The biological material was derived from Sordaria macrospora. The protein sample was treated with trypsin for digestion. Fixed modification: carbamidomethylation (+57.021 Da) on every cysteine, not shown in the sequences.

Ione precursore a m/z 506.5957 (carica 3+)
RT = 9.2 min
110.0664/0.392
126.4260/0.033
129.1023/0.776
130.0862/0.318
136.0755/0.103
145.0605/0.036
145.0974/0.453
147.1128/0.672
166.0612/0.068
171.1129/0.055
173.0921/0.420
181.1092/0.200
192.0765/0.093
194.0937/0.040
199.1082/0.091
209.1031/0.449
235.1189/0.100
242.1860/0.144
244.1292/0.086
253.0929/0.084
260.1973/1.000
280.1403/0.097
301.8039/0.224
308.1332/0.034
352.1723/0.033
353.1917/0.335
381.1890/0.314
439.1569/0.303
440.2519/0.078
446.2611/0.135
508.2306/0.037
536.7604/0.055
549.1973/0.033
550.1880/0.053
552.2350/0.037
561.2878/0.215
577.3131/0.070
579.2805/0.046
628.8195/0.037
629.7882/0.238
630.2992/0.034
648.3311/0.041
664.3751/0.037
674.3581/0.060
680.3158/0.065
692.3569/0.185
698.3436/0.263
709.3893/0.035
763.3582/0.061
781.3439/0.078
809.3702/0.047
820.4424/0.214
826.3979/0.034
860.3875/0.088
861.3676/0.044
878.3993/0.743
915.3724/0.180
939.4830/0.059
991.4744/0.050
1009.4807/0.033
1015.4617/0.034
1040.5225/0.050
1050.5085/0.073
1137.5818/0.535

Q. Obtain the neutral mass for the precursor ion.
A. M = (m/z − 1.00728) × 3 = 1516.765 Da.

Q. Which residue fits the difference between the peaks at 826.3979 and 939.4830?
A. Measured gap 113.0851 versus residue mass 113.0841: a match to leucine or isoleucine (L/I).

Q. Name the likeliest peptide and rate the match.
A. {"TAAHPTLQHDADLK": "99%"}

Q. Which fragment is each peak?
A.
147.1128 y1
260.1973 y2
446.2611 y4
561.2878 y5
698.3436 y6
826.3979 y7
939.4830 y8
1040.5225 y9
1137.5818 y10
173.0921 b2
244.1292 b3
381.1890 b4
579.2805 b6
820.4424 b8
536.7604 b10++
629.7882 b12++
129.1023 y1-H2O
130.0862 y1-NH3
242.1860 y2-H2O
809.3702 y7-NH3
628.8195 y11-H2O++
674.3581 b7-H2O
145.0974 a2
353.1917 a4
171.1129 int PT-CO
181.1092 int AH-CO
199.1082 int PT
209.1031 int AH
235.1189 int HP
253.0929 int HD
280.1403 int AAH
439.1569 int HDAD
440.2519 int PTLQ

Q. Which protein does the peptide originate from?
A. PX domain-containing protein (SMACR_04449, A0A8S8ZUJ2), residues 273 to 286.

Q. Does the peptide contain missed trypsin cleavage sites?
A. None.

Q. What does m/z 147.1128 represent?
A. The peak at m/z 147.1128 is assigned to y1, which represents the last residue (K), charge 1+.

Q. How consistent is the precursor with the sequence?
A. The expected m/z is 506.5951, making the error +1.2 ppm.